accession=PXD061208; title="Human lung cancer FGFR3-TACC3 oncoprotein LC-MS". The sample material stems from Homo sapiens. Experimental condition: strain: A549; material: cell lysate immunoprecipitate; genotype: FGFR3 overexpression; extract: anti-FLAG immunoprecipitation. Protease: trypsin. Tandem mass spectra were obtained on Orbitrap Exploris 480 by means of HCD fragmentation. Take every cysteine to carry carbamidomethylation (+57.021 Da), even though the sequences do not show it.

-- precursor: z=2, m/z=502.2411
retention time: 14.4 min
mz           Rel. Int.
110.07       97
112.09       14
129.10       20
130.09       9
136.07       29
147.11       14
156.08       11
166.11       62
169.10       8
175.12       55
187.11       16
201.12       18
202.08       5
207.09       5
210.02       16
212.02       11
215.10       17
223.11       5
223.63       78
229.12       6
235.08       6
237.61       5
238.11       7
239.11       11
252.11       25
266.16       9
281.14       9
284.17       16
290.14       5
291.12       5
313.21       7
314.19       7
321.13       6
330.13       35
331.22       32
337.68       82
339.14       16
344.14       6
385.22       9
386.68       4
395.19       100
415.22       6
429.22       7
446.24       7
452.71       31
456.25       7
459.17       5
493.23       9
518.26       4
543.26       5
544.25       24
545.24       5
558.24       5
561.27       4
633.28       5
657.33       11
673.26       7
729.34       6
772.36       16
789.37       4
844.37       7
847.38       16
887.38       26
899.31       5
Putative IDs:
1) VDDIDDRR (0.99)
PTMs: none
Molecular formula: C39H66N14O17
Monoisotopic mass: 1002.4730 Da
Mass error: -5.4 ppm
Bonds covered: 7 of 7
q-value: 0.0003
Source protein: Unconventional myosin-Ie (MYO1E, Q12965)
Organism: Homo sapiens
Order not fixed by the main ion series: none
Peak assignments: 395.19 = y6++; 337.68 = y5++; 175.12 = y1; 330.13 = b3; 331.22 = y2; 452.71 = y7++; 887.38 = y7-NH3; 544.25 = y4-NH3; 201.12 = int. DI-CO; 215.10 = b2; 187.11 = a2; 772.36 = y6-NH3; 112.09 = immonium R-NH3; 657.33 = y5-NH3; 281.14 = y4++; 493.23 = prec-H2O++; 313.21 = y2-H2O; 673.26 = b6; 314.19 = y2-NH3; 446.24 = y3; 429.22 = y3-NH3; 229.12 = int. DI; 344.14 = int. DDI; 459.17 = int. DDID; 543.26 = y4-H2O; 558.24 = b5; 386.68 = y6-NH3++; 561.27 = y4